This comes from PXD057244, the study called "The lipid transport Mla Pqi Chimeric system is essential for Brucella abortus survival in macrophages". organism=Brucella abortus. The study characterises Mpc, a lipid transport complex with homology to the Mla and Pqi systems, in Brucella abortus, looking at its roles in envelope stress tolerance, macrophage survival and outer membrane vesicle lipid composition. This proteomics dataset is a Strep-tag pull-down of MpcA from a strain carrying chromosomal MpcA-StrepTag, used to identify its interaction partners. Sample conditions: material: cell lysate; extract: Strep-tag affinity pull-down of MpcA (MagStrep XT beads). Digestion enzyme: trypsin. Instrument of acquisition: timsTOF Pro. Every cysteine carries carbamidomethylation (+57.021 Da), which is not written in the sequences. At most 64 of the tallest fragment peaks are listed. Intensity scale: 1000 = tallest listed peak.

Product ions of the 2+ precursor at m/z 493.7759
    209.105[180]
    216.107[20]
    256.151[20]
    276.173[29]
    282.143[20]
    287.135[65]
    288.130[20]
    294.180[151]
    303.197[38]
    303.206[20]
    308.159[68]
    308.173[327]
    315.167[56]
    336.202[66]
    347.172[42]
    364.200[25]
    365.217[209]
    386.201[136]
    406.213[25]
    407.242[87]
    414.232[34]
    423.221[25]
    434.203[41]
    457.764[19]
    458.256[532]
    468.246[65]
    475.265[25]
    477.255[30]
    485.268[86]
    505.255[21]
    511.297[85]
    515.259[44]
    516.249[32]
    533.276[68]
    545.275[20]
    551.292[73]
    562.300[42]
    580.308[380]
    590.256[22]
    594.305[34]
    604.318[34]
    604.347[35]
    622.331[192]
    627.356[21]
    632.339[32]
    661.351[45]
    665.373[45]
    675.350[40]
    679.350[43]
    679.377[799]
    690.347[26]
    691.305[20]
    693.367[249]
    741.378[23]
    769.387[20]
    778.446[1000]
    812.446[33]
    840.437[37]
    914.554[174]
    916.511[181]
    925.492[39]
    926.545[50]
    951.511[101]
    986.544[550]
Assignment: AHVVSQAFK
Match confidence: very high, 99%
Also possible: nothing close
Chemical formula: C45H71N13O12
Calculated monoisotopic mass: 985.5345 Da
Mass error: +2.8 ppm
Share of listed intensity explained: 76%
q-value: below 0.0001
Protein match: Outer membrane protein, hypothetical (BruAb1_0920, Q57DK0)
Residues: 157-165
Stretches of unproven order: S5-Q6
Ions assigned:
* 209.105 = b2
* 276.173 = y2-H2O
* 282.143 = y5-NH3^2+
* 287.135 = int. SQA
* 294.180 = y2
* 308.173 = b3
* 315.167 = int. VSQ
* 336.202 = int. HVV
* 347.172 = int. QAF
* 365.217 = y3
* 386.201 = int. VSQA
* 407.242 = b4
* 414.232 = int. VVSQ
* 434.203 = int. SQAF
* 458.256 = y8^2+
* 475.265 = y4-H2O
* 562.300 = y5-H2O
* 580.308 = y5
* 604.318 = b6-H2O
* 622.331 = b6
* 665.373 = a7
* 679.377 = y6
* 693.367 = b7
* 778.446 = y7
* 812.446 = a8
* 840.437 = b8
* 986.544 = precursor